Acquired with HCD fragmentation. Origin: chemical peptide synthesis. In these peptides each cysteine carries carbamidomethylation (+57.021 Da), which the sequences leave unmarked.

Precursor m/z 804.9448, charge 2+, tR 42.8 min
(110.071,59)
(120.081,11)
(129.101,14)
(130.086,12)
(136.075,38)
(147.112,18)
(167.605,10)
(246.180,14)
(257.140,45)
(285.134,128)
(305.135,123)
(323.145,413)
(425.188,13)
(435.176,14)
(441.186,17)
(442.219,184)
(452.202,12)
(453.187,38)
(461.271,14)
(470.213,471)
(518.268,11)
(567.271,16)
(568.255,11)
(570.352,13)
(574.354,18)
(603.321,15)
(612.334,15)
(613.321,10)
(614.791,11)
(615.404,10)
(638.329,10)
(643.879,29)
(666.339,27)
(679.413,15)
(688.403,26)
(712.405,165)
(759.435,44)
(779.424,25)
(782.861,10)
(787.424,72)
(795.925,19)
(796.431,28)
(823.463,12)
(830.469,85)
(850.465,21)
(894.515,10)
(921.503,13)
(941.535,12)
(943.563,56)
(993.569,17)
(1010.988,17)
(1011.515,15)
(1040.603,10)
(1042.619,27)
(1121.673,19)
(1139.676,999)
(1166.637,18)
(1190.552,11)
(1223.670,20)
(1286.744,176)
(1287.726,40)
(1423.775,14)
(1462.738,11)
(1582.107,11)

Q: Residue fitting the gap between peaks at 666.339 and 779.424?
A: They sit 113.085 apart, and that matches leucine or isoleucine (L/I) (residue mass 113.084).

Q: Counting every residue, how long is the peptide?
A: 16 residues long.

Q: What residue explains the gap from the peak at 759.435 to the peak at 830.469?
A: The residue mass of alanine (A) is 71.037, which matches the gap of 71.034.

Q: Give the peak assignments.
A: 110.07 is immonium H; 120.08 is immonium F; 129.10 is y1-H2O+; 130.09 is y1-NH3+; 147.11 is y1+; 246.18 is y2+; 257.14 is int HF-CO; 285.13 is int HF; 305.14 is b3-H2O+; 323.15 is b3+; 442.22 is a4+; 452.20 is b4-H2O+; 453.19 is b4-NH3+; 461.27 is y5+; 470.21 is b4+; 518.27 is b10++; 567.27 is b5+; 570.35 is y12++; 574.35 is y6+; 603.32 is b12++; 638.33 is b13-NH3++; 643.88 is y13++; 666.34 is b6+; 688.40 is y7+; 712.41 is y14++; 759.44 is y8+; 779.42 is b7+; 796.43 is precursor-NH3++; 830.47 is y9+; 850.47 is b8+; 921.50 is b9+; 943.56 is y10+; 1042.62 is y11+; 1121.67 is y12-H2O+; 1139.68 is y12+; 1286.74 is y13+

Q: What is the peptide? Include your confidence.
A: GQHFPVIAANLGSAVK, probability 99%

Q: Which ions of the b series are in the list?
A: b3, b4, b5, b6, b7, b8, b9, b10 and b12.

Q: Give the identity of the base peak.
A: m/z 1139.676 is identified as y12+, representing the last 12 residues (PVIAANLGSAVK), charge 1+.

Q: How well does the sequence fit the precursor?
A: The calculated m/z is 804.9465, so the error is -2.1 ppm.

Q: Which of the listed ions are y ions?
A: y1, y2, y5, y6, y7, y8, y9, y10, y11, y12, y13 and y14.